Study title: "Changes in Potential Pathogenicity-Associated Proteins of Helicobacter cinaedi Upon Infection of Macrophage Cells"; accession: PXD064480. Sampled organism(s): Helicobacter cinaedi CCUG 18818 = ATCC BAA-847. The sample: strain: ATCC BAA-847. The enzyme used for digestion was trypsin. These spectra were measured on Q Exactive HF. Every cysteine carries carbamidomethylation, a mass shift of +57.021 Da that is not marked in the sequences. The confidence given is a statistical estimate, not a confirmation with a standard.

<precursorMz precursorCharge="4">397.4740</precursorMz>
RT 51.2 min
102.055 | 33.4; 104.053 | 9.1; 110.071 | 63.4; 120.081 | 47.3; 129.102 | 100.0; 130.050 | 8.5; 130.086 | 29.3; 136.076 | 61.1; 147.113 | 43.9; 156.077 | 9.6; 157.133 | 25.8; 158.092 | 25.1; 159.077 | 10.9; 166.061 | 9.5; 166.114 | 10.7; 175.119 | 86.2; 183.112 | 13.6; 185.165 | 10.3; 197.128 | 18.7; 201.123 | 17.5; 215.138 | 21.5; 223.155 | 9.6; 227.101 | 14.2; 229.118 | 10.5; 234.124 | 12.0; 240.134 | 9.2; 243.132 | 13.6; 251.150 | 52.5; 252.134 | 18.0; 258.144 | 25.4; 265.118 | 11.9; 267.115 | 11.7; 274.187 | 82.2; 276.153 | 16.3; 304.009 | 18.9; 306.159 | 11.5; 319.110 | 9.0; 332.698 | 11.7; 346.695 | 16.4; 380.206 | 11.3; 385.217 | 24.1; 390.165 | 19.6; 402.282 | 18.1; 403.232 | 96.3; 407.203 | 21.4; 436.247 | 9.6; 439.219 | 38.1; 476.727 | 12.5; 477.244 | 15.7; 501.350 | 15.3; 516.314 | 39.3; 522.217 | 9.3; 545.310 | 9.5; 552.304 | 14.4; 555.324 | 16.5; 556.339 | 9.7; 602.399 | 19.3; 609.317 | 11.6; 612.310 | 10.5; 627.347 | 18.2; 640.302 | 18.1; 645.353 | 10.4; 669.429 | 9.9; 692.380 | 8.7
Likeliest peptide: AKKVELDSAEIEVR 99%
Mods: none | Chemical formula: C68H119N19O24 | Precursor mass error: -0.4 ppm | Intensity explained: 31% | Cleavages seen: 8 of 13 | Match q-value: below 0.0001 | Protein match: N5-carboxyaminoimidazole ribonucleotide mutase (purE, A0AAI8MLA5) | Position in protein: 150-163 | Residues the ladder does not order: A1-E5, D7-S8
Labelled peaks:
102.055 | 33.4 <Imm-E>; 104.053 | 9.1 <unknown>; 110.071 | 63.4 <unknown>; 120.081 | 47.3 <unknown>; 129.102 | 100.0 <unknown>; 130.050 | 8.5 <unknown>; 130.086 | 29.3 <unknown>; 136.076 | 61.1 <unknown>; 147.113 | 43.9 <unknown>; 156.077 | 9.6 <unknown>; 157.133 | 25.8 <unknown>; 158.092 | 25.1 <y1-17>; 159.077 | 10.9 <unknown>; 166.061 | 9.5 <unknown>; 166.114 | 10.7 <unknown>; 175.119 | 86.2 <y1>; 183.112 | 13.6 <b2-17>; 185.165 | 10.3 <unknown>; 197.128 | 18.7 <unknown>; 201.123 | 17.5 <unknown>; 215.138 | 21.5 <unknown>; 223.155 | 9.6 <unknown>; 227.101 | 14.2 <unknown>; 229.118 | 10.5 <unknown>; 234.124 | 12.0 <unknown>; 240.134 | 9.2 <unknown>; 243.132 | 13.6 <unknown>; 251.150 | 52.5 <unknown>; 252.134 | 18.0 <unknown>; 258.144 | 25.4 <unknown>; 265.118 | 11.9 <unknown>; 267.115 | 11.7 <unknown>; 274.187 | 82.2 <y2>; 276.153 | 16.3 <unknown>; 304.009 | 18.9 <unknown>; 306.159 | 11.5 <unknown>; 319.110 | 9.0 <unknown>; 332.698 | 11.7 <unknown>; 346.695 | 16.4 <unknown>; 380.206 | 11.3 <unknown>; 385.217 | 24.1 <y3-18>; 390.165 | 19.6 <unknown>; 402.282 | 18.1 <unknown>; 403.232 | 96.3 <y3>; 407.203 | 21.4 <unknown>; 436.247 | 9.6 <b8(2+)>; 439.219 | 38.1 <unknown>; 476.727 | 12.5 <unknown>; 477.244 | 15.7 <unknown>; 501.350 | 15.3 <unknown>; 516.314 | 39.3 <y4>; 522.217 | 9.3 <unknown>; 545.310 | 9.5 <unknown>; 552.304 | 14.4 <unknown>; 555.324 | 16.5 <unknown>; 556.339 | 9.7 <b5>; 602.399 | 19.3 <unknown>; 609.317 | 11.6 <unknown>; 612.310 | 10.5 <unknown>; 627.347 | 18.2 <y5-18>; 640.302 | 18.1 <unknown>; 645.353 | 10.4 <y5>; 669.429 | 9.9 <b6>; 692.380 | 8.7 <unknown>